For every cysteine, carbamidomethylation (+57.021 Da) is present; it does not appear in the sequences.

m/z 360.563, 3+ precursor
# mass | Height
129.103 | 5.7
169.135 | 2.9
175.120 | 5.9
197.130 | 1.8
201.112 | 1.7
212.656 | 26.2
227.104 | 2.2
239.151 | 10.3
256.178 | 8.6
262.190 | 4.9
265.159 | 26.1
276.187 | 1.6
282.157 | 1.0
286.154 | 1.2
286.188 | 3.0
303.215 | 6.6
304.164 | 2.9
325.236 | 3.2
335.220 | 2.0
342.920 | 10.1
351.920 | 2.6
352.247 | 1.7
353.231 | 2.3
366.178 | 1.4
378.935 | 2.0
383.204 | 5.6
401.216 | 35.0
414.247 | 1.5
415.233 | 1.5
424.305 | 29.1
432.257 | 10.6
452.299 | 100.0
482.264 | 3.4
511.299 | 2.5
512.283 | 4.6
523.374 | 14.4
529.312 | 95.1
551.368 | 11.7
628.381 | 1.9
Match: VRPVVPERK
Certainty: 99%
PTMs: none | Elemental formula: C48H86N16O12 | Calculated monoisotopic mass: 1078.6611 Da | Bonds covered: 6 of 8 | Source protein: NHS-like protein 2 (NHSL2, Q5HYW2) | Position in protein: 744-752 | Taxon: Homo sapiens | Measured neutral mass: 1078.667 Da | Residues the ladder does not order: V1-R2, R8-K9
Identified fragments:
- 129.103: y1-H2O
- 169.135: PV-CO internal
- 197.130: PV internal
- 227.104: PE internal
- 239.151: b2-NH3
- 256.178: b2
- 265.159: y4(2+)
- 276.187: b5(2+)
- 286.154: ER internal
- 286.188: y2-NH3
- 303.215: y2
- 325.236: a3
- 335.220: b3-H2O
- 353.231: b3
- 383.204: PER internal
- 414.247: y3-H2O
- 415.233: y3-NH3
- 424.305: a4
- 432.257: y3
- 452.299: b4
- 511.299: y4-H2O
- 512.283: y4-NH3
- 523.374: a5
- 529.312: y4
- 551.368: b5
- 628.381: y5

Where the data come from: The specimen is from Homo sapiens. Digestion enzyme: trypsin. These are HCD spectra.